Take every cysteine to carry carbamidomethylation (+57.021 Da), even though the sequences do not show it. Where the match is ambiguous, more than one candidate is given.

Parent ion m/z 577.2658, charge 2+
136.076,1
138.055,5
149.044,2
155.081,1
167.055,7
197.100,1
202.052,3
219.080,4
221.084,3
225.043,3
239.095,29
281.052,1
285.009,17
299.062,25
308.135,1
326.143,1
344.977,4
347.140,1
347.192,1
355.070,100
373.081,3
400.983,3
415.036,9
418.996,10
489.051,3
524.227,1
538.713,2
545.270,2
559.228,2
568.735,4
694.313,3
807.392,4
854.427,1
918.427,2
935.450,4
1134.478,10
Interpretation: AM[Oxidation]QLM[Oxidation]AEAEK, high, 90%
Formula: C46H80N12O18S2
Calculated monoisotopic mass: 1152.5155 Da
Explained intensity: 8%
Bonds covered: 4 of 9
Neutral mass: 1152.517 Da
Residues the ladder does not order: A1-M2, M5-E7, A8-K10
Peak identities:
136.076,1 ?
138.055,5 ?
149.044,2 ?
155.081,1 b2-CH4SO+
167.055,7 ?
197.100,1 ?
202.052,3 ?
219.080,4 b2+
221.084,3 ?
225.043,3 ?
239.095,29 ?
281.052,1 ?
285.009,17 ?
299.062,25 ?
308.135,1 ?
326.143,1 ?
344.977,4 ?
347.140,1 b3+
347.192,1 y3+
355.070,100 ?
373.081,3 ?
400.983,3 ?
415.036,9 ?
418.996,10 ?
489.051,3 ?
524.227,1 ?
538.713,2 ?
545.270,2 precursor-CH4SO++
559.228,2 ?
568.735,4 ?
694.313,3 y6+
807.392,4 y7+
854.427,1 ?
918.427,2 y8-NH3+
935.450,4 y8+
1134.478,10 ?

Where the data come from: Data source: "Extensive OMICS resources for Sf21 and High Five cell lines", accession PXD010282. Species in the dataset: Spodoptera frugiperda and Trichoplusia ni. Sample conditions: strain: High Five; material: cells; extract: tryptic peptides, high pH reversed-phase prefractionated; method: MaxQuant Andromeda peak list, HCD FTMS. The peptides result from digestion with trypsin. Where isotope peaks gave a fragment's charge, it was converted to its singly charged m/z.